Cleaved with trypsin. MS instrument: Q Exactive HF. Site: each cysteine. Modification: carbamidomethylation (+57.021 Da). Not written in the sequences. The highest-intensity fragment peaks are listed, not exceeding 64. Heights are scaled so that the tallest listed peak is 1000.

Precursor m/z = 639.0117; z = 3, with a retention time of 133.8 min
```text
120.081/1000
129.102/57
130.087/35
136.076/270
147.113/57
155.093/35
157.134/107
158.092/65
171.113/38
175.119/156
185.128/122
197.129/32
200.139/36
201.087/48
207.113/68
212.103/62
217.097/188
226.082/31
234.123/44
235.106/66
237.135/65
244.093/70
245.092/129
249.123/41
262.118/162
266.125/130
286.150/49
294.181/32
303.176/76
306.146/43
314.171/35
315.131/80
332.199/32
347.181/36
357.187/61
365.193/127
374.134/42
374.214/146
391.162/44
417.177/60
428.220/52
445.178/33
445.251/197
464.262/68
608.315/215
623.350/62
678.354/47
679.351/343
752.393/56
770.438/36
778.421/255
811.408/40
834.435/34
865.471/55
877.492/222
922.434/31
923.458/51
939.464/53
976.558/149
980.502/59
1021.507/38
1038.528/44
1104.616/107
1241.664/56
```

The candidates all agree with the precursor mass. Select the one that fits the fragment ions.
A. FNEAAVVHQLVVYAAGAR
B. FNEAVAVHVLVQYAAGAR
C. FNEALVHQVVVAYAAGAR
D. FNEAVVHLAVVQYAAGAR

Candidate C. b and y ion matches: 7 for A, 7 for B, 16 for C and 7 for D.

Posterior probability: 99%
What each peak is: Imm-F (120.081), Imm-Y (136.076), internal AL-CO (157.134), y1-NH3 (158.092), internal VA (171.113), y1 (175.119), internal AL (185.128), internal EA (201.087), internal AY-CO (207.113), internal NE-H2O (226.082), a2 (234.123), internal AY (235.106), internal VH (237.135), internal NE (244.093), b2-NH3 (245.092), b2 (262.118), internal HQ (266.125), y3-NH3 (286.150), y3 (303.176), internal AYA (306.146), internal EAL (314.171), internal NEA (315.131), y4-NH3 (357.187), internal VHQ (365.193), b3-NH3 (374.134), y4 (374.214), b3 (391.162), y5-NH3 (428.220), y5 (445.251), internal VHQV (464.262), y6 (608.315), y7 (679.351), y8 (778.421), b7 (811.408), y9 (877.492), b8-NH3 (922.434), b8 (939.464), y10 (976.558), b9-NH3 (1021.507), b9 (1038.528), y11 (1104.616), y12 (1241.664)